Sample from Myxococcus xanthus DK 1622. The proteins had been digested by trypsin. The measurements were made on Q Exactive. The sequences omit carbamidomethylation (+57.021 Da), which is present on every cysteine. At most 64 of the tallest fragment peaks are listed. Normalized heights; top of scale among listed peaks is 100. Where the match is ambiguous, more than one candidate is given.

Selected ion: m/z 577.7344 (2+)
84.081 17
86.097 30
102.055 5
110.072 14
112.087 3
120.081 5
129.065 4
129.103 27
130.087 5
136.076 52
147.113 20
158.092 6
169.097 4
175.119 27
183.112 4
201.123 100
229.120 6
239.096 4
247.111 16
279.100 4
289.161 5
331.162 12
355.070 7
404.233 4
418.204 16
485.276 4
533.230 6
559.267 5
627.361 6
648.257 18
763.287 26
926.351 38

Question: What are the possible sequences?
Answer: DIYDDDEGGR (0.99)

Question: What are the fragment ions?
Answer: 175.119 -> y1, 289.161 -> y3, 418.204 -> y4, 533.230 -> y5, 648.257 -> y6, 763.287 -> y7, 926.351 -> y8, 229.120 -> b2, 158.092 -> y1-NH3, 201.123 -> a2, 279.100 -> int(YD), 86.097 -> immonium L/I, 102.055 -> immonium E, 112.087 -> immonium R-NH3, 136.076 -> immonium Y

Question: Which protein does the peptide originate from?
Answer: WGR domain protein (MXAN_2891, Q1D8C1), residues 434 to 443.

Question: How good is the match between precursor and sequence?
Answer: With a calculated m/z of 577.7335, the error comes to +1.6 ppm.